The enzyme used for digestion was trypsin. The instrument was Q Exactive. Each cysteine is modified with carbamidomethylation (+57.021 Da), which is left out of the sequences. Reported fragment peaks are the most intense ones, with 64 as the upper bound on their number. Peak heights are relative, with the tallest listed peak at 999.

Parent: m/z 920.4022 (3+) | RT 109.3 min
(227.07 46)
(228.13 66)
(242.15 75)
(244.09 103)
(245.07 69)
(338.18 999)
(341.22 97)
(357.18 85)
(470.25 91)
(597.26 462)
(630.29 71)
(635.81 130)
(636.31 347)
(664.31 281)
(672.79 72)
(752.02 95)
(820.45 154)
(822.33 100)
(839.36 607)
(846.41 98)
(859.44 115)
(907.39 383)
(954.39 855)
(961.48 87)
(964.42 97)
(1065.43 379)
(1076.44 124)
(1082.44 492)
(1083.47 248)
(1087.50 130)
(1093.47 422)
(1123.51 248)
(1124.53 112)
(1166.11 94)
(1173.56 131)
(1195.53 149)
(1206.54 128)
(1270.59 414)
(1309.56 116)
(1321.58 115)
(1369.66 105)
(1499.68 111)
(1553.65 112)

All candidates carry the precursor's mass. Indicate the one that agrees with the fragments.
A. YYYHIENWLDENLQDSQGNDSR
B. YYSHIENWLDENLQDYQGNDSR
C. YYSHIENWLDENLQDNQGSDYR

C.

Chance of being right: 0.99
Peak identities:
338.18  y2
954.39  y8
839.36  y7
1082.44  y9
597.26  y5
1093.47  b8
907.39  b7
1065.43  y9-NH3
636.31  a5
664.31  b5
1195.53  y10
1206.54  b9
1076.44  b8-NH3
1309.56  y11
1321.58  b10
1553.65  y13
244.09  int. EN
822.33  y7-NH3
357.18  int. IEN
242.15  int. LQ
245.07  int. DE
228.13  int. NL
227.07  int. DE-H2O